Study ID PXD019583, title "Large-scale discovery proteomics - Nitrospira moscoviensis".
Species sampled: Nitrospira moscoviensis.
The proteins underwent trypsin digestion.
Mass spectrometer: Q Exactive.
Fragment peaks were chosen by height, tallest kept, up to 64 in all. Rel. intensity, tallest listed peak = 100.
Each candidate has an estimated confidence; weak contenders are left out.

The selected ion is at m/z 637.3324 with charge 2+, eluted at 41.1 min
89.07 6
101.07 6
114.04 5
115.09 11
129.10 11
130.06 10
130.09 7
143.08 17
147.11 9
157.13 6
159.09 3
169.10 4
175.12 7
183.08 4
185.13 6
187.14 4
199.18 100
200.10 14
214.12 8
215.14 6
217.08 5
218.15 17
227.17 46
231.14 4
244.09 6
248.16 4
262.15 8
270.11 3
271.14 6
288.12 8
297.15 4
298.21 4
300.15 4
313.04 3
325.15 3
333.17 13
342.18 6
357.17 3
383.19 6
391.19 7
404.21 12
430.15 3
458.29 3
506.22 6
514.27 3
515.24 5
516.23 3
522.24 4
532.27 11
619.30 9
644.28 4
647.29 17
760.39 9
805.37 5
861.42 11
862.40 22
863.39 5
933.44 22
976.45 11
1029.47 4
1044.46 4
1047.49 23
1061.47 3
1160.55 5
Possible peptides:
#1 ILADTLDQAN(+0.98)AK: 99%
Mods: deamidation on N10
Formula: C54H92N14O21
Explained intensity: 63%
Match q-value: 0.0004
Source protein: Isocitrate dehydrogenase [NADP] (idh, A0A0K2G8E9)
Location: 629-640
Residues whose order the peaks leave open: none
Explained peaks: 101.07 [immonium Q]; 129.10 [y1-H2O]; 130.09 [y1-NH3]; 147.11 [y1]; 157.13 [int LA-CO]; 185.13 [int LA]; 187.14 [int TL-CO]; 199.18 [a2]; 200.10 [int QA]; 215.14 [int TL]; 217.08 [int DT]; 218.15 [y2]; 227.17 [b2]; 244.09 [int DQ]; 270.11 [int ADT-H2O]; 288.12 [int ADT]; 298.21 [b3]; 300.15 [int LAD]; 333.17 [y3]; 357.17 [int LDQ]; 404.21 [y4]; 430.15 [int DQAN(+0.98)]; 515.24 [y5-NH3]; 532.27 [y5]; 647.29 [y6]; 760.39 [y7]; 861.42 [y8]; 976.45 [y9]; 1029.47 [y10-H2O]; 1047.49 [y10]